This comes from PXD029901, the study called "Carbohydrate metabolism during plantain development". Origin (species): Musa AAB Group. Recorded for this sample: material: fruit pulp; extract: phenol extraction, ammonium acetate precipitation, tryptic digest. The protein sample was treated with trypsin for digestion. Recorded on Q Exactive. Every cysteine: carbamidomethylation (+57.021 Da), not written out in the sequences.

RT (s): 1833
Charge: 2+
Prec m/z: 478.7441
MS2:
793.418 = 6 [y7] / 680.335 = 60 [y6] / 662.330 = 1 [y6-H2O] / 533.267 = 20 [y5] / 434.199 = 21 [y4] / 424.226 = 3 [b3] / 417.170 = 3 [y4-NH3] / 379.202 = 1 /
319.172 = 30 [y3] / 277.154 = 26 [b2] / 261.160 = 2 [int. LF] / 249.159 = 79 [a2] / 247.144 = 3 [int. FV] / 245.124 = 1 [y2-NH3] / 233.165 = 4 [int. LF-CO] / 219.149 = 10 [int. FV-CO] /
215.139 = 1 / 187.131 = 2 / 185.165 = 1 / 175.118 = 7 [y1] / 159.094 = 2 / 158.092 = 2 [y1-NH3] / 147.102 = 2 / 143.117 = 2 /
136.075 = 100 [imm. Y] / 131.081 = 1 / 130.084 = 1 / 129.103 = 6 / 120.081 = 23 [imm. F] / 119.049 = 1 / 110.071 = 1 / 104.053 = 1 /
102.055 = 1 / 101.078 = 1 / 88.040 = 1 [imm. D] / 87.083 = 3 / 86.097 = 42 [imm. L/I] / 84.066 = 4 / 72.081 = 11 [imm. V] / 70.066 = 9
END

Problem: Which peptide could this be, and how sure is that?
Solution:
1. YLFVDGSR: 0.99

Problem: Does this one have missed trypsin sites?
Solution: None.